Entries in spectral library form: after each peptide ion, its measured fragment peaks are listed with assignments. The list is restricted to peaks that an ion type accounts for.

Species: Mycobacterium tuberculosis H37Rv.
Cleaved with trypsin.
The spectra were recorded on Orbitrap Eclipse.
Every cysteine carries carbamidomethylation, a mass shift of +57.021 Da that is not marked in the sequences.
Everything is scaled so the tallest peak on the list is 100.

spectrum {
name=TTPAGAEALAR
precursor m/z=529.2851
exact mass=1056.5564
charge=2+
  peak_mz   rel_int       ion
  855.467        85        y9
  838.438         2    y9-NH3
  758.414        82        y8
  687.377       100        y7
  630.357        21        y6
  559.319        19        y5
  497.238         3 PAGAEA internal
  478.761         1    y10 2+
  430.276        15        y4
  428.237        93     y9 2+
  426.199         4 PAGAE internal
  379.709         1     y8 2+
  359.240         4        y3
  329.146         2 AGAE internal
  297.155         6 PAGA internal
  246.155         3        y2
  226.118         8 PAG internal
  203.102        13        b2
  175.120         4        y1
  175.107        16        a2
  169.096        19 PA internal
  158.092         2    y1-NH3
  141.102        25 PA-CO internal
}
Estimated confidence: 0.99

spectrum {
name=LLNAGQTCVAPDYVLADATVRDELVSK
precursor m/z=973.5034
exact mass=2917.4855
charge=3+
  peak_mz   rel_int       ion
 1890.972         7       y17
 1515.828         8       y14
 1416.765        27       y13
 1303.689        38       y12
 1289.650        14    y24 2+
 1254.131        24    y23 2+
 1232.644        26       y11
 1217.609        14 y22-NH3 2+ isotope
 1217.111         8 y22-NH3 2+
 1161.587        53    y21 2+
 1117.620        33       y10
 1111.065        40    y20 2+
 1046.577        11        y9
 1031.047        27    y19 2+
  981.514        82    y18 2+
  945.996       100    y17 2+
  945.539         7        y8
  846.463         8        y7
  839.954        16    y15 2+
  698.391         8        b7
  597.340         8        b6
  580.310         7    b6-NH3
  575.344         9        y5
  559.319         8    y10 2+
  475.218        15 PDYV internal
  446.297         9        y4
  432.194        11 TCVA internal
  412.258        11        b4
  376.152        16 PDY internal
  371.168         8 NAGQ internal
  361.155        18 TCV internal
  358.170         7 AGQT internal
  356.194         7 LNAG internal
  341.220        51        b3
  333.215        15        y3
  331.144        12 CVA internal
  299.172        13 LNA internal
  262.086        14 TC internal
  260.107         8 CV internal
  243.109         8 NAG internal
  234.145        38        y2
  232.112         7 CV-CO internal
  228.135        13 LN internal
  227.176        30        b2
  213.087        11 PD internal
  199.180        41        a2
  186.088        24 NA internal
  158.092        10 NA-CO internal
  147.113         8        y1
  129.102        11    y1-H2O
}
Estimated confidence: 0.99

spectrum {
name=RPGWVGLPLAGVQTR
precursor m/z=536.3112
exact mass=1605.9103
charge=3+
  peak_mz   rel_int       ion
  841.490        67        y8
  766.436        94        b7
  744.436        43        y7
  738.444        55        a7
  653.354        63        b6
  631.354       100        y6
  560.317        57        y5
  432.249        17     b8 2+
  421.249        33     y8 2+
  404.226        17        y3
  383.724        17     b7 2+
  175.119        34        y1
  159.091        18 immonium W
}
Estimated confidence: 0.99

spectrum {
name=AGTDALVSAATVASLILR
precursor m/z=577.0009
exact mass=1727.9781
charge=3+
  peak_mz   rel_int       ion
 1083.657         9   y11-H2O
  940.466        11   b11-H2O
  872.559        14        y8
  771.509        22        y7
  768.386        10    b9-H2O
  697.345         8    b8-H2O
  672.442       100        y6
  628.327         8        b7
  601.404        58        y5
  529.263        11        b6
  511.253         7    b6-H2O
  416.181         7        b5
  401.286        19        y3
  288.204         7        y2
  230.113         6        b3
  175.119        10        y1
  159.076         8 GT internal
}
Estimated confidence: 0.99

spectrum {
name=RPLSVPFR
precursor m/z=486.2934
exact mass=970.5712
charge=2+
  peak_mz   rel_int       ion
  815.480        75        y7
  797.470        17        b7
  718.427        15        y6
  605.342        12        y5
  553.347        43        b5
  525.354        23        a5
  518.310         9        y4
  477.782       100  p-NH3 2+
  477.287        29  p-H2O 2+
  419.237         9        y3
  408.243         9     y7 2+
  402.214        30    y3-NH3
  175.118        72        y1
  158.092        11    y1-NH3
  157.108        27    y1-H2O
  120.081         9 immonium F
}
Estimated confidence: 0.99